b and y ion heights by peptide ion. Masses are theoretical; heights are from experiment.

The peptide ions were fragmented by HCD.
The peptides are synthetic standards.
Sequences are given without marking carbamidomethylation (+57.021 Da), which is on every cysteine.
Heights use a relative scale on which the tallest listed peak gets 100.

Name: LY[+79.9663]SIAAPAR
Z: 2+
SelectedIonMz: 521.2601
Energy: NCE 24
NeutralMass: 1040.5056
msms:
  175.119: 4  # y1
  343.209: 50  # y3
  357.121: 69  # b2
  414.246: 52  # y4
  444.153: 36  # b3
  485.283: 81  # y5
  557.237: 23  # b4
  598.367: 21  # y6
  628.274: 13  # b5
  685.399: 100  # y7
  699.311: 10  # b6
  928.429: 27  # y8

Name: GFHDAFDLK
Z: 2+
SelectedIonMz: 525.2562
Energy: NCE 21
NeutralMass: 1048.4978
msms:
  147.113: 12  # y1
  205.097: 3  # b2
  260.197: 95  # y2
  342.156: 18  # b3
  375.224: 2  # y3
  423.211: 100  # y7++
  457.183: 8  # b4
  496.745: 5  # y8++
  522.292: 3  # y4
  528.220: 6  # b5
  593.329: 7  # y5
  675.289: 3  # b6
  708.356: 21  # y6
  790.315: 64  # b7
  845.415: 9  # y7
  903.400: 9  # b8

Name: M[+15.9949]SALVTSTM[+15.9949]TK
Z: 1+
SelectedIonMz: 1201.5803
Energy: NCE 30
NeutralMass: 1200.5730
msms:
  235.075: 27  # b2
  248.160: 9  # y2
  306.112: 29  # b3
  395.196: 38  # y3
  419.196: 40  # b4
  496.244: 46  # y4
  518.264: 31  # b5
  583.276: 64  # y5
  619.312: 19  # b6
  684.323: 100  # y6
  783.392: 27  # y7
  896.476: 13  # y8
  967.513: 19  # y9

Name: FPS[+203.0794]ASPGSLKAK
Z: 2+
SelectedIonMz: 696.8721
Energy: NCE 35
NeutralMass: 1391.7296
msms:
  147.113: 8  # y1
  218.150: 13  # y2
  245.128: 18  # b2
  346.245: 11  # y3
  350.721: 5  # y7++
  394.237: 3  # y8++
  459.329: 5  # y4
  546.361: 4  # y5
  603.382: 6  # y6
  700.435: 100  # y7
  787.467: 37  # y8
  858.504: 23  # y9

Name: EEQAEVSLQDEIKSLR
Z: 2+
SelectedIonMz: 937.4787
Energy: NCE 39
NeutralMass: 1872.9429
msms:
  175.119: 39  # y1
  259.092: 23  # b2
  288.203: 11  # y2
  375.235: 37  # y3
  387.151: 33  # b3
  458.188: 16  # b4
  494.775: 1  # y8++
  503.330: 29  # y4
  587.231: 8  # b5
  594.833: 3  # y10++
  616.414: 34  # y5
  745.457: 72  # y6
  860.484: 33  # y7
  988.542: 37  # y8
  1101.626: 28  # y9
  1188.658: 100  # y10
  1287.727: 46  # y11
  1416.769: 24  # y12
  1487.806: 15  # y13
  1615.865: 3  # y14

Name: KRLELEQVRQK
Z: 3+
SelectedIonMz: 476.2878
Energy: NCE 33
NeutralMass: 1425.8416
msms:
  147.113: 18  # y1
  216.140: 2  # y3++
  264.169: 10  # b4++
  265.674: 5  # y4++
  285.203: 8  # b2
  320.711: 20  # b5++
  329.703: 12  # y5++
  385.232: 30  # b6++
  394.225: 10  # y6++
  398.287: 5  # b3
  431.272: 48  # y3
  449.261: 12  # b7++
  450.767: 5  # y7++
  527.330: 67  # b4
  530.341: 77  # y4
  576.846: 32  # b9++
  640.414: 40  # b5
  640.875: 35  # b10++
  649.881: 70  # y10++
  658.399: 100  # y5
  769.457: 58  # b6
  787.442: 40  # y6
  897.515: 10  # b7
  900.526: 8  # y7

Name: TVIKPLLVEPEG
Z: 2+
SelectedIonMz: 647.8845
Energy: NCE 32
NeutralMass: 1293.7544
msms:
  201.123: 13  # b2
  205.082: 9  # y2
  302.135: 100  # y3
  314.207: 4  # b3
  431.177: 3  # y4
  442.302: 1  # b4
  652.439: 5  # b6
  765.523: 12  # b7
  853.467: 1  # y8
  864.592: 10  # b8
  981.562: 2  # y9
  993.634: 22  # b9
  1094.646: 3  # y10